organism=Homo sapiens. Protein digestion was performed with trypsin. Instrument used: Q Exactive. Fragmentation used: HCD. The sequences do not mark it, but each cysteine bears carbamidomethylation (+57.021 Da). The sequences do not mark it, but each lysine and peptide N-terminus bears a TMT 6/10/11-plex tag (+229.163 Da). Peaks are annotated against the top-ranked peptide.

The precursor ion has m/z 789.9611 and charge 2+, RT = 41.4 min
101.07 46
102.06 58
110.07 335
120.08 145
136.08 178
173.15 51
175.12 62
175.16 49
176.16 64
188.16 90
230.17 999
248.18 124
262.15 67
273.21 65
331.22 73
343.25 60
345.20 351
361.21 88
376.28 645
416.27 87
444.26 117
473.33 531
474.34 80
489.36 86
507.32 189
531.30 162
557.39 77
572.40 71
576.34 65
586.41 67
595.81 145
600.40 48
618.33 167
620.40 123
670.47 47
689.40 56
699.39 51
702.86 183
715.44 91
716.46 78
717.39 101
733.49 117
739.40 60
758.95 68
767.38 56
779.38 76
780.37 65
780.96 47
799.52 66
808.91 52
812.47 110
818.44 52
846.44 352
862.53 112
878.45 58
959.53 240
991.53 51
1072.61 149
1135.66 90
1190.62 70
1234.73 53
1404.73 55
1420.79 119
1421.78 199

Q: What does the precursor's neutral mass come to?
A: The m/z less the proton mass (1.00728), all multiplied by 2, is 1577.908 Da.

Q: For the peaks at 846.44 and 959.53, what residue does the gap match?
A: Observed difference: 113.09. Matching residue: leucine or isoleucine (L/I). Residue mass: 113.08.

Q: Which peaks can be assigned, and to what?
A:
376.28,y1 +K
507.32,y2 +M
620.40,y3 +L
733.49,y4 +L
862.53,y5 +E
1135.66,y8 +SSV
1234.73,y9 +V
345.20,b1 +D
531.30,b3 +VS
618.33,b4 +S
846.44,b6 +VE
959.53,b7 +L
1072.61,b8 +L
716.46,y4-NH3
699.39,b5-H2O
416.27,a2
818.44,a6
780.96,parent-H2O++
102.06,imm. E
230.17,tag ion

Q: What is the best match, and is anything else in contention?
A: DVSSVELLMK
Est. probability: 99%

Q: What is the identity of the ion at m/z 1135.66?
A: Ion y8 is the peak at m/z 1135.66: the last 8 residues (SSVELLMK), charge 1+.

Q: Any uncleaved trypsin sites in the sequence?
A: Missed cleavages: none.